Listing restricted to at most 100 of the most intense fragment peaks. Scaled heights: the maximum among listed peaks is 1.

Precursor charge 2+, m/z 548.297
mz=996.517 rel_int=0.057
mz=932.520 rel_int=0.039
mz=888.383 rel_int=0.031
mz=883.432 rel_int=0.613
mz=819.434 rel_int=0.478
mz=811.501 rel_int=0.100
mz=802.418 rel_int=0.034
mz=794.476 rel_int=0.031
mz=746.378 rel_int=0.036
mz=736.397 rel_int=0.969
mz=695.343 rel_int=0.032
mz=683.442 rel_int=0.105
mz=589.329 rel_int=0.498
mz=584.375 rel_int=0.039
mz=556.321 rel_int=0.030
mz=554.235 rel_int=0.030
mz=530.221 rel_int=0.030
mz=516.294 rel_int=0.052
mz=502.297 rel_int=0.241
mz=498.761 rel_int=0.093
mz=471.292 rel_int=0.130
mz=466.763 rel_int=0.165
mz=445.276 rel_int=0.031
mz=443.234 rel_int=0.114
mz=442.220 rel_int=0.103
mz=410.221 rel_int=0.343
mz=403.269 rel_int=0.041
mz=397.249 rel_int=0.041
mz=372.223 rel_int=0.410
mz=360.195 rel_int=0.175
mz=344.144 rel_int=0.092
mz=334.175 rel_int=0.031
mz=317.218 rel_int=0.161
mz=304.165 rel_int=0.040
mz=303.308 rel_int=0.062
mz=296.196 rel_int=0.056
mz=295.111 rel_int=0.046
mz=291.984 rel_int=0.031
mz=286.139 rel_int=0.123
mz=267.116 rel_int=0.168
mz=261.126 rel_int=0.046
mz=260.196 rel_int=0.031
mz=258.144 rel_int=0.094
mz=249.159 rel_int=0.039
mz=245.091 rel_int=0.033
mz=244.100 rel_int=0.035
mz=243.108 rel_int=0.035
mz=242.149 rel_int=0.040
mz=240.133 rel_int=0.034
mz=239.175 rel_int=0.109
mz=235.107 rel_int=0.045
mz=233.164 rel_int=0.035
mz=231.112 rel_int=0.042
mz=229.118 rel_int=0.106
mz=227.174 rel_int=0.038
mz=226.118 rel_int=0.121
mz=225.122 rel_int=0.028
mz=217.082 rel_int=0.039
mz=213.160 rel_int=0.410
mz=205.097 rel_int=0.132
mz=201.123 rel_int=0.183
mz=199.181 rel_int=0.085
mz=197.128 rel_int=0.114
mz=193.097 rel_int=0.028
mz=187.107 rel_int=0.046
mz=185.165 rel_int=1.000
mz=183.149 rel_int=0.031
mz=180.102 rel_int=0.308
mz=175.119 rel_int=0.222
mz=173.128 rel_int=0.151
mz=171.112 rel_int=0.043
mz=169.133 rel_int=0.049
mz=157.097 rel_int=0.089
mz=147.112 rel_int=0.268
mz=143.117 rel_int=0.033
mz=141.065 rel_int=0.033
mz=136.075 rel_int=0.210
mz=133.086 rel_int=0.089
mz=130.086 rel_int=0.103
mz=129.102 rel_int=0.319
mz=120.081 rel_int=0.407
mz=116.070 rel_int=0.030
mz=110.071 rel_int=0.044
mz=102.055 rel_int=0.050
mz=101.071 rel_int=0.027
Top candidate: VLM[+15.9949]FSGQGLK (confident, 99%)
Calculated mass: 1094.5794 Da
Bonds covered: 9 of 9
Order not fixed by the main ion series: none
Annotation: 185.165 = a2 | 736.397 = y7 | 883.432 = y8 | 589.329 = y6 | 819.434 = y8-CH4SO | 213.160 = b2 | 120.081 = F immonium | 410.221 = y8-CH4SO^2+ | 129.102 = y1-H2O | 147.112 = y1 | 502.297 = y5 | 360.195 = b3 | 267.116 = internal M[+15.9949]F-CO | 466.763 = y9-CH4SO^2+ | 317.218 = y3 | 130.086 = y1-NH3 | 442.220 = y8^2+ | 498.761 = y9^2+ | 996.517 = y9 | 296.196 = b3-CH4SO | 516.294 = precursor-CH4SO^2+ | 261.126 = internal LM[+15.9949] | 295.111 = internal M[+15.9949]F | 235.107 = internal FS | 171.112 = internal GL | 932.520 = y9-CH4SO | 243.108 = internal GQG | 143.117 = internal GL-CO | 260.196 = y2 | 445.276 = y4 | 101.071 = Q immonium

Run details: Protein cleavage by trypsin. The peptides were measured on Q Exactive HF.